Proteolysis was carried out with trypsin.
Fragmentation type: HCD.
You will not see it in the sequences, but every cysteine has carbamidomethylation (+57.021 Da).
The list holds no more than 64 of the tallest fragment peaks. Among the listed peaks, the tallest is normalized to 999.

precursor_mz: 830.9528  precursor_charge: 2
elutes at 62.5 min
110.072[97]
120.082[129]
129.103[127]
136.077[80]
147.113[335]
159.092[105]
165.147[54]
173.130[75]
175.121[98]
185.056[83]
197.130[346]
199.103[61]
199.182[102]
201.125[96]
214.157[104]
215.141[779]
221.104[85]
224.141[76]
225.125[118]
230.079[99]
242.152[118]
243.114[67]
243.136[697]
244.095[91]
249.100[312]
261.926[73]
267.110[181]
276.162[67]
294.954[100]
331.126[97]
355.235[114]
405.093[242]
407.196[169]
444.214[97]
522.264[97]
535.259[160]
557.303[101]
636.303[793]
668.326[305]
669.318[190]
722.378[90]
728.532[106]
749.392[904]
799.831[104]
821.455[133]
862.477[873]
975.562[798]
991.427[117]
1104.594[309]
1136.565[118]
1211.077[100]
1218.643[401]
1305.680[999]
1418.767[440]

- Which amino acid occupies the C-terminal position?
  Lysine, i.e. K.

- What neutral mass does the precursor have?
  1659.891 Da, found by subtracting 1.00728 from the m/z and multiplying the difference by 2.

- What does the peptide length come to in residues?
  14 residues in total.

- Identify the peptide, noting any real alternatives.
  Q(deam)LLSNELLLTQMEK 99%

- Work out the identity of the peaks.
  129.103  y1-H2O
147.113  y1
173.130  internal-LS-CO
201.125  internal-LS
215.141  a2
225.125  b2-H2O
243.136  b2
244.095  internal-NE
331.126  internal-SNE
407.196  y3
444.214  internal-LSNE
535.259  y4
557.303  b5
636.303  y5
668.326  b6-H2O
669.318  b6-NH3
749.392  y6
862.477  y7
975.562  y8
1104.594  y9
1218.643  y10
1305.680  y11
1418.767  y12

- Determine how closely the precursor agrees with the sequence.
  From the calculated m/z, 830.9449, an error of +9.5 ppm follows.

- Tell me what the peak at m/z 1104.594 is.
  Identity of m/z 1104.594: y9 - the last 9 residues (ELLLTQMEK), charge 1+.

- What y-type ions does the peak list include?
  y1, y3, y4, y5, y6, y7, y8, y9, y10, y11 and y12.